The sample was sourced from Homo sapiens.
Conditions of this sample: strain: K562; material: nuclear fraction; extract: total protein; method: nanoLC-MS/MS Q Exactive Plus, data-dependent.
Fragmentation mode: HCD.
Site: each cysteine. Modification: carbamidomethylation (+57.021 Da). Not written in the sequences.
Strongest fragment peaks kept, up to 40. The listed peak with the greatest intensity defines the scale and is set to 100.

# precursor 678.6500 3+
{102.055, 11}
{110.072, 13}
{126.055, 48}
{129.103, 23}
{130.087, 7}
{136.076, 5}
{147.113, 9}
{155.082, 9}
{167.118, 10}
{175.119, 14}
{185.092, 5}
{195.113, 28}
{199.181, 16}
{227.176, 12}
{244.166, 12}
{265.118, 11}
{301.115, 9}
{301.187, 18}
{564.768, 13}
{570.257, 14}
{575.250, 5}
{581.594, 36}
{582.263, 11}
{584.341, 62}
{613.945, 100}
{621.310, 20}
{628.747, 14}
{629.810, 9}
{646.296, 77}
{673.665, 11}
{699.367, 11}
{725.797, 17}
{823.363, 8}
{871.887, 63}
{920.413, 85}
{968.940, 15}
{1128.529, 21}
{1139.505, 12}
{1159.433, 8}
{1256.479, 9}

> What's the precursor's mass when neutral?
That works out to 2032.928 Da: (m/z − 1.00728) × 3.

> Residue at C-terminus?
K (lysine).

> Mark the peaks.
147.113 [y1] | 244.166 [y2] | 301.187 [y3] | 584.341 [y6] | 699.367 [y7] | 823.363 [y15^2+] | 871.887 [y16^2+] | 581.594 [y16^3+] | 920.413 [y17^2+] | 613.945 [y17^3+] | 968.940 [y18^2+] | 646.296 [y18^3+] | 195.113 [b2] | 725.797 [b13^2+] | 129.103 [y1-18] | 130.087 [y1-17] | 167.118 [a2] | 102.055 [imm E]

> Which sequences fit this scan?
* PPPPGDENREMDDPSVGPK (0.99)